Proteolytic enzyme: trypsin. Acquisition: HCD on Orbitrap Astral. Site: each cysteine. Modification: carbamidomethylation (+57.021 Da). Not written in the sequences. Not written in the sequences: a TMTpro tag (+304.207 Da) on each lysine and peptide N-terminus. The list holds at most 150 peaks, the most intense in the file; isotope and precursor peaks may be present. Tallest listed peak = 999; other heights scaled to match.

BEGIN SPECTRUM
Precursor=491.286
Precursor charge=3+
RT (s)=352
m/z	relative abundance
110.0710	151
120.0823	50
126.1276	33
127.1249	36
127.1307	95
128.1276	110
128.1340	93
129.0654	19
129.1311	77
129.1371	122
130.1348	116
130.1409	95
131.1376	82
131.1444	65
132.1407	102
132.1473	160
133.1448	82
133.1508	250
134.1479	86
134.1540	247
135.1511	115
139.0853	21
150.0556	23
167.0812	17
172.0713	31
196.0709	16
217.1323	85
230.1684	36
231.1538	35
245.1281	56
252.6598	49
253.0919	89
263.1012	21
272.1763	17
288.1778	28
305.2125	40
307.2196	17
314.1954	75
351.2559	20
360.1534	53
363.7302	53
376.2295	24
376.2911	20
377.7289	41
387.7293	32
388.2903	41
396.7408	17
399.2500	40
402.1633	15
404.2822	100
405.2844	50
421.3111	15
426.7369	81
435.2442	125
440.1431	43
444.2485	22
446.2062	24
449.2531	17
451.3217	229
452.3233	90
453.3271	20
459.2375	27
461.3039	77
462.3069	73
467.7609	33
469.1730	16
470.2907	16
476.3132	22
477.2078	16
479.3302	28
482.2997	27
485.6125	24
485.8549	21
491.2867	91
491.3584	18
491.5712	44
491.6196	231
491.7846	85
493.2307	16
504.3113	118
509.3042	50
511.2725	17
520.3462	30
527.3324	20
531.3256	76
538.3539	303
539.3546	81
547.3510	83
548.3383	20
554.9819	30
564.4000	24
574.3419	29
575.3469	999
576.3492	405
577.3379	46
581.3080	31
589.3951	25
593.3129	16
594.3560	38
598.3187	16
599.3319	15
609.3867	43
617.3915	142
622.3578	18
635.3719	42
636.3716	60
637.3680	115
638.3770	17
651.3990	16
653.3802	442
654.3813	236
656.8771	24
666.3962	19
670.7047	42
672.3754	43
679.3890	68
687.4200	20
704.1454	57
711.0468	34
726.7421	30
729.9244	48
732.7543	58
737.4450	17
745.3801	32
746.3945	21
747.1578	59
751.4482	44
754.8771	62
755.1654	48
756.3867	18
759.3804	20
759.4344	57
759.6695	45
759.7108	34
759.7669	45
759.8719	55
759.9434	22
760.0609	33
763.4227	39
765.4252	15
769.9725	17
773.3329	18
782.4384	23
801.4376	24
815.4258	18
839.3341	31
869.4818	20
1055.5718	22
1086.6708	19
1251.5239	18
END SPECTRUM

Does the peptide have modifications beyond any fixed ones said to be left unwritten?
The answer is no.

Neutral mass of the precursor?
1470.836 Da = 3 × (m/z − 1.00728).

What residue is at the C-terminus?
K, that is, lysine.

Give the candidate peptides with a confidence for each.
VGNPFDSK
Match probability: 99%

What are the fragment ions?
b3+: 575.3469
y3+: 653.3802
b3+ iso1: 576.3492
y2+: 538.3539
reporter ion: 133.1508
reporter ion: 134.1540
y3+ iso1: 654.3813
y1+: 451.3217
reporter ion: 132.1473
reporter ion: 129.1371
reporter ion: 130.1348
reporter ion: 135.1511
reporter ion: 128.1276
reporter ion: 132.1407
b1+: 404.2822
reporter ion: 127.1307
reporter ion: 130.1409
reporter ion: 128.1340
parent+++: 491.2867
y1+ iso1: 452.3233
reporter ion: 134.1479
internal PF-CO: 217.1323
a3+: 547.3510
reporter ion: 131.1376
reporter ion: 133.1448
y2+ iso1: 539.3546
b2+: 461.3039
reporter ion: 129.1311
reporter ion: 131.1444
internal PF: 245.1281
internal PFD: 360.1534
immonium F: 120.0823
b1+ iso1: 405.2844
y3-H2O+: 635.3719
tag ion: 305.2125
reporter ion: 127.1249
reporter ion: 126.1276
internal GN: 172.0713
y2-H2O+: 520.3462
parent-NH3+++: 485.6125
y4-H2O+: 782.4384
internal FD: 263.1012
a1+: 376.2911
y1+ iso2: 453.3271
y5++: 449.2531

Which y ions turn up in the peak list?
y1, y2, y3 and y5.

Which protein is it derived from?
Aldehyde dehydrogenase, mitochondrial (ALDH2, P05091), residues 348 to 355.

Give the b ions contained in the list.
b1, b2 and b3.